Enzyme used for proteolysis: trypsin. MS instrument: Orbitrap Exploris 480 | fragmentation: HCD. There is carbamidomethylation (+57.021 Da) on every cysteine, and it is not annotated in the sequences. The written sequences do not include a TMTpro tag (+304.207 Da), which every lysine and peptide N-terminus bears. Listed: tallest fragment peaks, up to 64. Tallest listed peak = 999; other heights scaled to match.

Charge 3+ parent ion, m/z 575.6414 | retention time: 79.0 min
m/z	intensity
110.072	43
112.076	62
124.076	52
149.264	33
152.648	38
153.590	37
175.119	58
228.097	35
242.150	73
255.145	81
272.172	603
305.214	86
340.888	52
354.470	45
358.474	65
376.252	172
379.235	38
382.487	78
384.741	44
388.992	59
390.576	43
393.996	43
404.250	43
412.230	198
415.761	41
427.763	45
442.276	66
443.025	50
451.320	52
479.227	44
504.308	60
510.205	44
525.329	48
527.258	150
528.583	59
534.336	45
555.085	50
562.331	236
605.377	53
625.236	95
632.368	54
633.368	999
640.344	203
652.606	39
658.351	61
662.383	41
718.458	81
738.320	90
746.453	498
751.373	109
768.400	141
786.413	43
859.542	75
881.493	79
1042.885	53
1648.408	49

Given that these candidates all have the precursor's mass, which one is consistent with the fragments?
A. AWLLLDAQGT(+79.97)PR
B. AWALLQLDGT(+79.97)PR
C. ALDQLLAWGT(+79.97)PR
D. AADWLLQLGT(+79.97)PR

It is B, AWALLQLDGT(+79.97)PR. The b and y ions that match come to 5 for A, 10 for B, 4 for C and 4 for D.

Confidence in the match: 99%
Interpreted peaks: 175.119 -> y1, 242.150 -> LQ internal, 255.145 -> y2-NH3, 272.172 -> y2, 305.214 -> intact tag, 376.252 -> b1, 412.230 -> y4-H3PO4, 510.205 -> y4, 527.258 -> y5-H3PO4, 534.336 -> a2, 562.331 -> b2, 605.377 -> a3, 625.236 -> y5, 633.368 -> b3, 640.344 -> y6-H3PO4, 718.458 -> a4, 738.320 -> y6, 746.453 -> b4, 768.400 -> y7-H3PO4, 859.542 -> b5, 881.493 -> y8-H3PO4